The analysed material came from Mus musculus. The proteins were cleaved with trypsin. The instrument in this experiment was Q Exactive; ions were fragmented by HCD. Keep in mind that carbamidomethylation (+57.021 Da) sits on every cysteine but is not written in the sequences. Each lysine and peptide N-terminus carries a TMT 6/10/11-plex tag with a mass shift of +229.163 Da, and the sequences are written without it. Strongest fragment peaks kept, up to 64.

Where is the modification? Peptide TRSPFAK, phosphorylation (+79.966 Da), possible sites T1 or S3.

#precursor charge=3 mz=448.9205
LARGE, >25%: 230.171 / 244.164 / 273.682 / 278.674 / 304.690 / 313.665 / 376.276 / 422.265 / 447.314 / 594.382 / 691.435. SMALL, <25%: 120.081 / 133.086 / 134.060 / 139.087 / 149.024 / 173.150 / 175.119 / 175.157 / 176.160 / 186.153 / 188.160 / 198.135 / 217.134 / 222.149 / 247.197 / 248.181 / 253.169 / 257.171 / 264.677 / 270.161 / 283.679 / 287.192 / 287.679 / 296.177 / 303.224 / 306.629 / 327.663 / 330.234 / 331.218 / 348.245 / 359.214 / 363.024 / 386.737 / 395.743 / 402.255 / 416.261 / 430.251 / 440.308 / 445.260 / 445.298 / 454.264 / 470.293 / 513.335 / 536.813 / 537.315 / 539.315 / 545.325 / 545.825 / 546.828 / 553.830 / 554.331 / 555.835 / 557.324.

A modification at S3 accounts for b2^2+ at 244.164 and b1 at 331.218, whereas one at T1 does not. The answer is S3, corresponding to TRS(+79.97)PFAK.

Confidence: near certain
What each peak is: {"cleaved tag": 230.171, "y2": 447.314, "y1": 376.276, "b2^2+": 244.164, "b3-H3PO4^2+": 278.674, "y4": 691.435, "y3": 594.382, "b1": 331.218, "prec-H3PO4^3+": 416.261, "b2-NH3": 470.293, "b3^2+": 327.663, "F immonium": 120.081, "a1": 303.224}